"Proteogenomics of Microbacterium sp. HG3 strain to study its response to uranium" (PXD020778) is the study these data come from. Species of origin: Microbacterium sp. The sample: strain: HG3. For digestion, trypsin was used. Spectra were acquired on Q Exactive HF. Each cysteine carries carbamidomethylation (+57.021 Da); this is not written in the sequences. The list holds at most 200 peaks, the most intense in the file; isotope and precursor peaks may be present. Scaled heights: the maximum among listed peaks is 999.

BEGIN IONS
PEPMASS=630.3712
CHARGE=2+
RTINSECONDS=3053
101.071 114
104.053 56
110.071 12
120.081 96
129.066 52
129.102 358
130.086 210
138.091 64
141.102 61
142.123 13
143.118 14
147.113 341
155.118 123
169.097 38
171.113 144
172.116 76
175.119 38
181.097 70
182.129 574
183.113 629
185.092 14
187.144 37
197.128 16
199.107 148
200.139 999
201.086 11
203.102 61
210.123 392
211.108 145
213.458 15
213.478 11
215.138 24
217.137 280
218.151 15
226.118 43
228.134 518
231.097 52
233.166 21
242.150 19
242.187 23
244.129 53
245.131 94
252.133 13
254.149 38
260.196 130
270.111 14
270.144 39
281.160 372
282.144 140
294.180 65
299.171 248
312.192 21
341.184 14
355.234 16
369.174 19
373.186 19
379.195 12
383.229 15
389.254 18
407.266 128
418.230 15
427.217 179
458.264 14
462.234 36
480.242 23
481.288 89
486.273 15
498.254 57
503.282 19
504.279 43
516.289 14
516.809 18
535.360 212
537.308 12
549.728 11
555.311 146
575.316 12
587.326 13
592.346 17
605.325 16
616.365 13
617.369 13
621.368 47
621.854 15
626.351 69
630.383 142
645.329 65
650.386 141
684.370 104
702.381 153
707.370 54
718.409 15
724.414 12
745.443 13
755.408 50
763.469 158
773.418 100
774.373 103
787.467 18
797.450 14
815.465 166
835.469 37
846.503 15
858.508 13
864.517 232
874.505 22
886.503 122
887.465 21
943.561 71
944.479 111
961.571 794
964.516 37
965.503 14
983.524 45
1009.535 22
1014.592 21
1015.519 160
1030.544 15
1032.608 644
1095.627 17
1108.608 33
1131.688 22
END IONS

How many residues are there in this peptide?
Residue count: 11.

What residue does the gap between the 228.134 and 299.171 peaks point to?
The observed gap, 71.037, agrees with the residue mass of alanine (A), 71.037.

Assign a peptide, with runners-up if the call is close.
QVAPTLDKFLK
Conf.: 99%

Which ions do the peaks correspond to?
200.139 [a2], 961.571 [y8], 1032.608 [y9], 228.134 [b2], 210.123 [b2-H2O], 281.160 [b3-H2O], 129.102 [y1-H2O], 147.113 [y1], 299.171 [b3], 864.517 [y7], 535.360 [y4], 130.086 [y1-NH3], 427.217 [int PTLD], 763.469 [y6], 702.381 [int PTLDKF], 199.107 [int PT], 555.311 [int PTLDK], 211.108 [b2-NH3], 171.113 [int VA], 650.386 [y5], 282.144 [b3-NH3], 260.196 [y2], 407.266 [y3], 101.071 [a1], 120.081 [immonium F], 481.288 [y8++], 943.561 [y8-H2O], 181.097 [int PT-H2O], 294.180 [int PTL-H2O], 141.102 [int AP-CO], 707.370 [b7-H2O], 244.129 [int DK], 621.368 [precursor-H2O++], 983.524 [b9-NH3], 504.279 [int LDKF], 270.144 [int APT], 169.097 [int AP], 835.469 [b8-H2O], 187.144 [int TL-CO], 215.138 [int TL], 480.242 [b5-NH3], 242.187 [y2-H2O], 312.192 [int PTL], 1014.592 [y9-H2O], 516.809 [y9++], 389.254 [y3-H2O], 592.346 [b6-H2O], 1095.627 [b10-H2O], 197.128 [int TL-H2O], 621.854 [precursor-NH3++], 383.229 [int APTL], 846.503 [y7-H2O], 143.118 [int VA-CO], 458.264 [int TLDK], 252.133 [int APT-H2O], 379.195 [b4-NH3]
Further peaks fit a co-eluting peptide: MLAGLEEVNAGR/2 at m/z 630.32, with 175.119 [y1], 245.131 [b2], 486.273 [b5], 516.289 [y5], 645.329 [y6], 774.373 [y7], 944.479 [y9], 1015.519 [y10]